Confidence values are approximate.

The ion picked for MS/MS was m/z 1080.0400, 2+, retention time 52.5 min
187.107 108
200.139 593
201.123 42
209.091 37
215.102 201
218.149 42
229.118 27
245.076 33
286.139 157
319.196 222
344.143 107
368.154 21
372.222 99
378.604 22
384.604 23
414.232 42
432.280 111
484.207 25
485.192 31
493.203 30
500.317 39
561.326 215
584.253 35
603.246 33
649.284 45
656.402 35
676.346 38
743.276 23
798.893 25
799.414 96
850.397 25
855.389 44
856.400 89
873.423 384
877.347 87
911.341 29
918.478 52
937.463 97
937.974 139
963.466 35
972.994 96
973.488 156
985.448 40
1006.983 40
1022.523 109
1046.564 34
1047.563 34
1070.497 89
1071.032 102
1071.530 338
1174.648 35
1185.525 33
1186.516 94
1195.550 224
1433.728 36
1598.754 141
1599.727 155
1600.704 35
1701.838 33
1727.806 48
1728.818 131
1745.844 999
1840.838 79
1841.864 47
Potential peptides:
1) DVAKPSEEEQKELDEITAK	0.99
Formula: C91H151N23O37
Calculated mass: 2158.0641 Da
Explained intensity: 72%
Bond coverage: 14 of 18
Protein match: Pre-mRNA-processing factor 17 (CDC40, O60508)
Location: 204-222
Precursor neutral mass: 2158.065 Da
Order taken from the database: P5-E8, E12-L13
Explained peaks:
187.107 108 a2
200.139 593 y2-H2O
201.123 42 y2-NH3
209.091 37 ?
215.102 201 b2
218.149 42 y2
229.118 27 internal LD
245.076 33 internal DE
286.139 157 b3
319.196 222 y3
344.143 107 ?
368.154 21 ?
372.222 99 ?
378.604 22 ?
384.604 23 ?
414.232 42 b4
432.280 111 y4
484.207 25 ?
485.192 31 ?
493.203 30 ?
500.317 39 ?
561.326 215 y5
584.253 35 ?
603.246 33 ?
649.284 45 ?
656.402 35 ?
676.346 38 y6
743.276 23 ?
798.893 25 ?
799.414 96 ?
850.397 25 ?
855.389 44 b15-H2O++
856.400 89 b8
873.423 384 y15++
877.347 87 ?
911.341 29 ?
918.478 52 y8
937.463 97 y16++
937.974 139 ?
963.466 35 ?
972.994 96 y17++
973.488 156 y17++ isotope
985.448 40 b9
1006.983 40 b18++
1022.523 109 y18++
1046.564 34 y9
1047.563 34 y9 isotope
1070.497 89 ?
1071.032 102 parent-H2O++
1071.530 338 parent-NH3++
1174.648 35 y10
1185.525 33 ?
1186.516 94 ?
1195.550 224 ?
1433.728 36 ?
1598.754 141 b14
1599.727 155 ?
1600.704 35 ?
1701.838 33 ?
1727.806 48 b15
1728.818 131 y15-NH3
1745.844 999 y15
1840.838 79 ?
1841.864 47 ?

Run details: Taxonomy: Homo sapiens. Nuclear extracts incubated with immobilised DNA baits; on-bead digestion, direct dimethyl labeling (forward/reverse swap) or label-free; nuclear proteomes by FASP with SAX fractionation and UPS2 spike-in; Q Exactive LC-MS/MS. Conditions of this sample: strain: K562; treatment: none (nuclear proteome); extract: nuclear extract, FASP digest; method: label-free, SAX fractionation; fraction: SAX pH 3. The peptides come from proteins digested with trypsin. MS2 fragmentation method: HCD.